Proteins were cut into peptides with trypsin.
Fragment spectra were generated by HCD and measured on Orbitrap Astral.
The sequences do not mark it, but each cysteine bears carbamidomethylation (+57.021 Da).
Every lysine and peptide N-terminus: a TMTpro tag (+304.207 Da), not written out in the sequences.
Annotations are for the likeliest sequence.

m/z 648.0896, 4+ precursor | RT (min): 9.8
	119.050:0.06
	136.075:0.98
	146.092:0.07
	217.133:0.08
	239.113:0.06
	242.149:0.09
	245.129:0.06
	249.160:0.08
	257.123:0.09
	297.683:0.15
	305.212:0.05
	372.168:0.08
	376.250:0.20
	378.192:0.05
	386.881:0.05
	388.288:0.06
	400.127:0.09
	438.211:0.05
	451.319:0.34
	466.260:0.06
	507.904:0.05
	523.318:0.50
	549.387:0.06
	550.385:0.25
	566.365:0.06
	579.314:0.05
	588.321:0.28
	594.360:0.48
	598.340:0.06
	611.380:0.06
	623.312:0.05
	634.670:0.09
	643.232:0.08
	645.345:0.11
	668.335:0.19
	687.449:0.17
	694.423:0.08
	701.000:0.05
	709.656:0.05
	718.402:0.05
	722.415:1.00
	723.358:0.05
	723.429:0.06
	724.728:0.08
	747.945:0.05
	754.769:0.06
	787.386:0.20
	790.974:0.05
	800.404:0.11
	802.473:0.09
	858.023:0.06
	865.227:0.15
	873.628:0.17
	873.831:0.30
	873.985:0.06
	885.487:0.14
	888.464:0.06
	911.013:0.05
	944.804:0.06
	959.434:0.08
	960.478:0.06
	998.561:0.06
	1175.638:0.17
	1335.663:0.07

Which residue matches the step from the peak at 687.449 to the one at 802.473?
The gap amounts to 115.024; the matching residue is aspartate (D) at residue mass 115.027.

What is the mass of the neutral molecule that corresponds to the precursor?
It comes to 2588.329 Da, via (m/z − 1.00728) × 4.

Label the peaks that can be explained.
451.319 (y1+ +K); 550.385 (y2+ +V); 687.449 (y3+ +H); 802.473 (y4+ +D); 466.260 (y5++ +E); 1175.638 (y7+ +PF); 588.321 (y7++); 1335.663 (y8+ +C); 668.335 (y8++); 623.312 (y12+++); 376.250 (b1+ +A); 523.318 (b2+ +F); 594.360 (b3+ +A); 722.415 (b4+ +Q); 885.487 (b5+ +Y); 998.561 (b6+ +L); 579.314 (y7-H2O++); 723.358 (y9-H2O++); 787.386 (y10-H2O++); 566.365 (a3+); 694.423 (a4+); 217.133 (internal PF-CO); 242.149 (internal LQ); 245.129 (internal PF); 257.123 (internal QQ); 136.075 (Y immonium); 305.212 (cleaved tag)

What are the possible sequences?
AFAQYLQQCPFEDHVK, 0.99

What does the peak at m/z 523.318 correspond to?
mz=523.318; ion=b2+; description=the first 2 residues (AF), charge 1+

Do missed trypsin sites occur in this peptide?
None.

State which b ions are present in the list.
b1, b2, b3, b4, b5 and b6.